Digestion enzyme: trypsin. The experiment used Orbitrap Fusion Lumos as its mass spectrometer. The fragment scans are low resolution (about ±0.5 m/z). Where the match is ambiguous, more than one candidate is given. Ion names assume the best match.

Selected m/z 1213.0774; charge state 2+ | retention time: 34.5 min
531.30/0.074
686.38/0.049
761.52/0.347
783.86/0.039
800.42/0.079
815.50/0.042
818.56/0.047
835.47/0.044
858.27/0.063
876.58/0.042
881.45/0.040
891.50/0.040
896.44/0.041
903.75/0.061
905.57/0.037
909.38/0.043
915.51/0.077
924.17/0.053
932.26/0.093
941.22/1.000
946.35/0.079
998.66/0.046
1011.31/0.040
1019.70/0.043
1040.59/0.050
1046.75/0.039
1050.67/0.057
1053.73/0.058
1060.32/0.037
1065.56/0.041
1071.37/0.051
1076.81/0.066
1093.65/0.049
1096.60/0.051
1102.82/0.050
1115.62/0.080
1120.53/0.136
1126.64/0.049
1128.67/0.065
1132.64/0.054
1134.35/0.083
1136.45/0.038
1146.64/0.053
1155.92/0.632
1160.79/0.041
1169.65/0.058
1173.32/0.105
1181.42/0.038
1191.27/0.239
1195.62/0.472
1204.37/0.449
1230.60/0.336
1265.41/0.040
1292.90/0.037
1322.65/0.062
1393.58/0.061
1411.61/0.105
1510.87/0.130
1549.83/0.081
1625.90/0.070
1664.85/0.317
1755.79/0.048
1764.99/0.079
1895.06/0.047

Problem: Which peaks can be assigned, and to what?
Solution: 531.30 (y5), 761.52 (y7 +TE), 876.58 (y8 +D), 1195.62 (y11 +TFA), 1411.61 (y13 +TD), 1510.87 (y14 +V), 1625.90 (y15 +D), 891.50 (y16 2+ +R), 941.22 (y17 2+ +V), 998.66 (y18 2+ +D), 1120.53 (y21 2+ +SVG), 1155.92 (y22 2+ +A), 800.42 (b8), 915.51 (b9 +D), 1115.62 (b11 +VT), 1230.60 (b12 +D), 1549.83 (b15 +TFA), 1664.85 (b16 +D), 1895.06 (b18 +TE), 1764.99 (y16-NH3), 932.26 (y17-H2O 2+), 1204.37 (precursor-H2O 2+)

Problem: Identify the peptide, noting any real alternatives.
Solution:
- DASVGDVRDVTDTFADTESGVIR [near certain, 99%]

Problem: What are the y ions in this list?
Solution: y5, y7, y8, y11, y13, y14, y15, y16, y17, y18, y21 and y22.